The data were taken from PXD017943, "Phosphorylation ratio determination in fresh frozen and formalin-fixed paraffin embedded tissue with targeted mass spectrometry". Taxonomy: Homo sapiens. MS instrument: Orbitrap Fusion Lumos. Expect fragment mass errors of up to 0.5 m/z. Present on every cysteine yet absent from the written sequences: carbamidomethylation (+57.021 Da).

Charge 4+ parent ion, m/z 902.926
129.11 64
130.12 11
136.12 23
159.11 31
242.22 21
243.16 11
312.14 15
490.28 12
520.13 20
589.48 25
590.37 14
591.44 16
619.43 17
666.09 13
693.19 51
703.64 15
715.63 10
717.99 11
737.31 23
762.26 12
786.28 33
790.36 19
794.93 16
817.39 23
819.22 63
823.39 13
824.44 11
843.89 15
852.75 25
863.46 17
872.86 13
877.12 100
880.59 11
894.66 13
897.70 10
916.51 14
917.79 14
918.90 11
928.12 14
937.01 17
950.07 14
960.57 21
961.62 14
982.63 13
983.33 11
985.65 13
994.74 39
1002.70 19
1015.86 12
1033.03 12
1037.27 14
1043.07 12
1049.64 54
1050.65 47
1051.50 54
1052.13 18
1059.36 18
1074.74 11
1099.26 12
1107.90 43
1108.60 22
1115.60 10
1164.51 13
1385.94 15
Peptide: KQS(+79.97)FM(+15.99)GNSGNSWSHTPFPKLELGLGPQPM(+15.99)APR
Confidence in the match: 40%
Alternatives: KQSFM(+15.99)GNS(+79.97)GNSWSHTPFPKLELGLGPQPM(+15.99)APR - 20%; KQSFM(+15.99)GNSGNS(+79.97)WSHTPFPKLELGLGPQPM(+15.99)APR - 20%; KQSFM(+15.99)GNSGNSWS(+79.97)HTPFPKLELGLGPQPM(+15.99)APR - 10%
Source protein: RING finger protein 112 (RNF112, Q9ULX5) | Location: 21-52 | Species: Homo sapiens
Fragment annotation, taking the likeliest candidate: 129.11 is b2++, 159.11 is imm W, 490.28 is y4+, 982.63 is y9+, 983.33 is y18++, 1049.64 is b10-H3PO4+, 1051.50 is y19++, 1059.36 is b19-H3PO4++, 1107.90 is b19++, 1115.60 is b20-H3PO4++, 1164.51 is b20++